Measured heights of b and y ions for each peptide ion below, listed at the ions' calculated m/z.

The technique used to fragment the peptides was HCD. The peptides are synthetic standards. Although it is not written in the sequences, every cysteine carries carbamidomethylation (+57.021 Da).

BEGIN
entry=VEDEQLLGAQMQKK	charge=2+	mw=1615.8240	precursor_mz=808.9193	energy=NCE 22
m/z (Th),Relative,label
147.113,9,y1
344.145,11,b3
601.246,20,b5
637.350,60,y11++
662.365,15,y5
694.864,46,y12++
714.330,44,b6
733.403,11,y6
790.424,100,y7
903.508,63,y8
1016.592,25,y9
END

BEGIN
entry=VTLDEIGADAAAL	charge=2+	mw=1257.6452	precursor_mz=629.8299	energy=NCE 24
m/z (Th),Relative,label
132.102,63,y1
201.123,19,b2
203.139,100,y2
274.176,10,y3
314.207,3,b3
345.213,5,y4
429.234,6,b4
460.240,10,y5
531.277,4,y6
558.277,19,b5
588.299,17,y7
671.361,29,b6
701.383,13,y8
728.383,6,b7
799.420,13,b8
914.447,34,b9
985.484,68,b10
1056.521,73,b11
1127.558,26,b12
END

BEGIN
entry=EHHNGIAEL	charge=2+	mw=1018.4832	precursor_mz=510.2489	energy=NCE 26
m/z (Th),Relative,label
132.102,31,y1
261.145,16,y2
267.109,4,b2
288.120,3,b5++
332.182,14,y3
344.662,21,b6++
380.180,49,b7++
404.168,10,b3
444.702,100,b8++
445.728,2,y8++
518.211,6,b4
575.232,14,b5
688.316,55,b6
753.389,5,y7
759.353,59,b7
888.396,40,b8
END

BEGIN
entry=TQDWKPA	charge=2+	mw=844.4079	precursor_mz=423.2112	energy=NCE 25
m/z (Th),Relative,label
187.108,72,y2
230.114,94,b2
315.203,39,y3
345.140,35,b3
372.687,19,y6++
501.282,39,y4
616.309,100,y5
744.367,11,y6
END

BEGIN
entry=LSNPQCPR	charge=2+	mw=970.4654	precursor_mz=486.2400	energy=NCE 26
m/z (Th),Relative,label
175.119,1,y1
201.123,12,b2
272.172,8,y2
280.634,2,y4++
315.166,7,b3
329.160,48,y5++
386.182,34,y6++
429.698,3,y7++
432.202,10,y3
540.278,1,b5
560.261,7,y4
657.314,100,y5
700.308,1,b6
771.357,28,y6
858.389,20,y7
END